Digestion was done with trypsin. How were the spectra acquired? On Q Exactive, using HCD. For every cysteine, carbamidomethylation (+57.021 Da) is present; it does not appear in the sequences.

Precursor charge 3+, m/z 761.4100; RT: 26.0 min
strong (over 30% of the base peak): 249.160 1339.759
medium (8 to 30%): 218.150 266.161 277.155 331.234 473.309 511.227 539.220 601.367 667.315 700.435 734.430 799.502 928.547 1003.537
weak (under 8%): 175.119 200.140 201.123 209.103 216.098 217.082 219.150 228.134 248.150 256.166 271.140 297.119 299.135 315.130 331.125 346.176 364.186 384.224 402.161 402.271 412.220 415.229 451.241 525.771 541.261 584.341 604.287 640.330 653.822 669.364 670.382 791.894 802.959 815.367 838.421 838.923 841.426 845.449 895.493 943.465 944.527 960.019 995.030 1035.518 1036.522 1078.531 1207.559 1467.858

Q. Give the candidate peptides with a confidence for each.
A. YISENAHKPGSGIEVVQAALAK
Estimated confidence: high

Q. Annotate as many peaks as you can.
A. a2 (249.160), y14 (1339.759), y20(2+) (1003.537), b2 (277.155), y2 (218.150), int HK (266.161), y7 (700.435), y9 (928.547), y6 (601.367), y3 (331.234), y8 (799.502), y15(2+) (734.430), y5 (473.309), y4 (402.271), y14(2+) (670.382), y20(3+) (669.364), int ENA-H2O (297.119), y2-NH3 (201.123), int PGSGI (412.220), b16(2+) (841.426), int AH (209.103), int VQ (228.134), int SE (217.082), b8 (943.465), int SEN (331.125), int SENA (402.161), b15(2+) (791.894), int QAA (271.140), b3 (364.186), y2-H2O (200.140), y15 (1467.858), int PGSGIE (541.261), int QAAL (384.224), int ENA (315.130), int PGSG (299.135), b7 (815.367), b3-H2O (346.176), y6-NH3 (584.341), int NAHK (451.241), y18(2+) (895.493), int AAL (256.166), y19(2+) (960.019), y16(2+) (802.959), y20-NH3(2+) (995.030)